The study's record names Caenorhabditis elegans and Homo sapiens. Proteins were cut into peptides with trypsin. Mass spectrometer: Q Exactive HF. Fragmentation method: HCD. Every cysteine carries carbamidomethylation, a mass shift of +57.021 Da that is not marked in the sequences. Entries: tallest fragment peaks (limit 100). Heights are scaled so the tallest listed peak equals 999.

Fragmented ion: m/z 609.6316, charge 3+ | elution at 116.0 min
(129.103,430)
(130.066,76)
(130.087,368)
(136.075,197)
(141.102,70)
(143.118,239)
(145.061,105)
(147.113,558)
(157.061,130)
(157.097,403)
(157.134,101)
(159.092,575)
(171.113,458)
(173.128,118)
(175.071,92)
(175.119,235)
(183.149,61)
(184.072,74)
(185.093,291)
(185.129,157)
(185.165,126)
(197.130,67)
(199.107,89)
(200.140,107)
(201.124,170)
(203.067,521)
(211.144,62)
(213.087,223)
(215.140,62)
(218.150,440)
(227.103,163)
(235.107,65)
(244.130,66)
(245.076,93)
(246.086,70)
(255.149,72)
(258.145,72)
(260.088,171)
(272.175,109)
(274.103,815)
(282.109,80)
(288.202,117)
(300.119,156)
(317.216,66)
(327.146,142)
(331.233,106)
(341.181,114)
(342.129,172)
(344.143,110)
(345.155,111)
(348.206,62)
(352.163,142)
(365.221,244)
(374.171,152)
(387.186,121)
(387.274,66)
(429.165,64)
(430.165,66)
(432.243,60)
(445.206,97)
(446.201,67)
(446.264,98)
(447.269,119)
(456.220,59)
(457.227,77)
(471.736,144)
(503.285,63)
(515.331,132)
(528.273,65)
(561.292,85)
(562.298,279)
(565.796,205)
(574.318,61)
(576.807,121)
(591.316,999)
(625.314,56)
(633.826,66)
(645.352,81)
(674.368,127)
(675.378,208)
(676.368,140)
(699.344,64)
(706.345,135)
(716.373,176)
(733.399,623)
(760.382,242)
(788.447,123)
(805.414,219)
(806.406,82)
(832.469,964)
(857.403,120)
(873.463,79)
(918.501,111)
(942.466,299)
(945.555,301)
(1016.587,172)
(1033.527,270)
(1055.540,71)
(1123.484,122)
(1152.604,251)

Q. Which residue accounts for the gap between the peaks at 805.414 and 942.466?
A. That is a gap of 137.052, so it matches histidine (H) (residue mass 137.059).

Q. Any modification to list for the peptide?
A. No, none to report.

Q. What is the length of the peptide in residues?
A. It has 17 residues.

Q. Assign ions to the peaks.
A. y1-H2O at 129.10; y1-NH3 at 130.09; a2 at 143.12; y1 at 147.11; b2 at 171.11; y2-H2O at 200.14; y2-NH3 at 201.12; y2 at 218.15; b3 at 258.15; internal-SGD at 260.09; internal-DPE at 342.13; y6-NH3^2+ at 345.16; internal-PLH at 348.21; internal-HVD at 352.16; y3 at 365.22; internal-PEF at 374.17; internal-PEFA at 445.21; internal-PLHV at 447.27; y8^2+ at 471.74; y9^2+ at 528.27; internal-PLHVD at 562.30; y10^2+ at 576.81; y5 at 591.32; y11-NH3^2+ at 625.31; y11^2+ at 633.83; y12^2+ at 699.34; y6 at 706.35; y7 at 805.41; y16^2+ at 857.40; y8 at 942.47; y9 at 1055.54; y10 at 1152.60

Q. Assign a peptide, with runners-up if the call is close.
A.
1. LGSGDMNPLHVDPEFAK | 99%
Likely co-fragmented peptide: SPDELIDDLAK (2+), giving b2 at 185.09; b3 at 300.12; y3 at 331.23; b4 at 429.17; y4 at 446.26; y5 at 561.29; y6 at 674.37